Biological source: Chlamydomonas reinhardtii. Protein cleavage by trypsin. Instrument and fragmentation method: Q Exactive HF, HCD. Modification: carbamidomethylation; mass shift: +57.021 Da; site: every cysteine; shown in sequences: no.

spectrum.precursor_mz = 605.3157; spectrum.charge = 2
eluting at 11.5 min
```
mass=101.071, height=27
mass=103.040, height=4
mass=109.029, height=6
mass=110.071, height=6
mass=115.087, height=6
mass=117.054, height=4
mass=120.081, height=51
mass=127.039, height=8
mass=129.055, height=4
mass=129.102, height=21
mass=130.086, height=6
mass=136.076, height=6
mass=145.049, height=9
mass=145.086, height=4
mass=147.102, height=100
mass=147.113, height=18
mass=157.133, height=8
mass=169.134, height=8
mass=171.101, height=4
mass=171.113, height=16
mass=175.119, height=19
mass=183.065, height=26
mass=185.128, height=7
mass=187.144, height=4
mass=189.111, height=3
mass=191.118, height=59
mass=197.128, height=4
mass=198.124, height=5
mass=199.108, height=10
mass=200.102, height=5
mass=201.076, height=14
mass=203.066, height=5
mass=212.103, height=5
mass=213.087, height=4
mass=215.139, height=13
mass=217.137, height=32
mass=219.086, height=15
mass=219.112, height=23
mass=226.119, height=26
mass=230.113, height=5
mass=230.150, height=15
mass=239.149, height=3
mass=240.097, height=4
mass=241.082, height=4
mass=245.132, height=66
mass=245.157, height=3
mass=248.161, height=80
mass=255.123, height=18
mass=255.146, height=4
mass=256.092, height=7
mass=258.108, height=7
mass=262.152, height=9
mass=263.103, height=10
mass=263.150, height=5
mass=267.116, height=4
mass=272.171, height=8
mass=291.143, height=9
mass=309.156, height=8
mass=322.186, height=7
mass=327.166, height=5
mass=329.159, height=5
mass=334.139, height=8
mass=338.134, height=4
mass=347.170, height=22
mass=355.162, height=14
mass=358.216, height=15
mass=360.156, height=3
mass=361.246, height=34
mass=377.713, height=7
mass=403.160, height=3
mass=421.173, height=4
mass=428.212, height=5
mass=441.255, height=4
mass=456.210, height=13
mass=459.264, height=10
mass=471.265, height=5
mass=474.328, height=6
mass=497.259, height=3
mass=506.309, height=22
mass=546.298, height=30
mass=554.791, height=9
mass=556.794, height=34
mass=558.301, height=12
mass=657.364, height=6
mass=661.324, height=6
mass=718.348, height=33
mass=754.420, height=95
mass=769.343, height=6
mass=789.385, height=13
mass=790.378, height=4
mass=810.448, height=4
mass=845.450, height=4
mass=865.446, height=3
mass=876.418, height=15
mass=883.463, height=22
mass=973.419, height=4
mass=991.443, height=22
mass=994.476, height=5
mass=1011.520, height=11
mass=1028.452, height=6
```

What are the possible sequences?
TPQEPVSAQPR
Est. probability: 99%
Also possible: none found

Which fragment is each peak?
ion	m/z
y7	754.42
Q immonium	101.07
y8	883.46
y1	175.12
a2	171.11
b4	456.21
y5	558.30
y9	1011.52
b2	199.11
y10++	554.79
b3-H2O	309.16
y2	272.17
y7++	377.71
y6	657.36
b3	327.17
a4	428.21
y4	471.27
y2-NH3	255.15
y9-H2O++	497.26
y8-H2O	865.45

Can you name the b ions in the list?
b2, b3 and b4.

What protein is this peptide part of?
Uncharacterized protein (CHLRE_17g727550v5, A0A2K3CQR7), residues 1464 to 1474.

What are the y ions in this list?
y1, y2, y4, y5, y6, y7, y8, y9 and y10.